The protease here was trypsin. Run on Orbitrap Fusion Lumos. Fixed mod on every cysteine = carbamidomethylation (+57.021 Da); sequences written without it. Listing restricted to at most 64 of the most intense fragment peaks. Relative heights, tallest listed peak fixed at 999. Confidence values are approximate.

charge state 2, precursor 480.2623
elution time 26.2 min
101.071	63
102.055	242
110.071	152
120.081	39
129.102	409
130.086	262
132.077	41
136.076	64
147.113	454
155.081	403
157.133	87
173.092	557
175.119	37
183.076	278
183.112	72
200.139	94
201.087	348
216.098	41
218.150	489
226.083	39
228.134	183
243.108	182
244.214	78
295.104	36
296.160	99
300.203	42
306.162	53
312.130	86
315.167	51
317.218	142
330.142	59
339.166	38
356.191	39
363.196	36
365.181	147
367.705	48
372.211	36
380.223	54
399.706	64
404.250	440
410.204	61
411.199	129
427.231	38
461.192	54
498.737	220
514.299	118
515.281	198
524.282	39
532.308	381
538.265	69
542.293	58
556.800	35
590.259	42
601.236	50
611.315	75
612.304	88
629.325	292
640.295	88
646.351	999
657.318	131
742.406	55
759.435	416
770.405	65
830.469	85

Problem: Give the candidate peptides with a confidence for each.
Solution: EALNQSVAK [99%]

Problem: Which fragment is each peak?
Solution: 101.071 = imm(Q) | 102.055 = a1 | 129.102 = y1-H2O | 130.086 = y1-NH3 | 147.113 = y1 | 173.092 = a2 | 183.076 = b2-H2O | 200.139 = y2-H2O | 201.087 = b2 | 216.098 = internal QS | 218.150 = y2 | 228.134 = internal LN | 243.108 = internal NQ | 296.160 = b3-H2O | 312.130 = internal NQS-H2O | 315.167 = y6-NH3++ | 317.218 = y3 | 330.142 = internal NQS | 356.191 = internal LNQ | 380.223 = y7++ | 404.250 = y4 | 410.204 = b4-H2O | 427.231 = internal ALNQ | 514.299 = y5-H2O | 515.281 = y5-NH3 | 532.308 = y5 | 538.265 = b5-H2O | 629.325 = y6-NH3 | 646.351 = y6 | 742.406 = y7-NH3 | 759.435 = y7 | 830.469 = y8

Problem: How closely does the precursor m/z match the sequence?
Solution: Calculated m/z: 480.2615; error: +1.8 ppm.

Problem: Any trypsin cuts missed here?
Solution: No, none.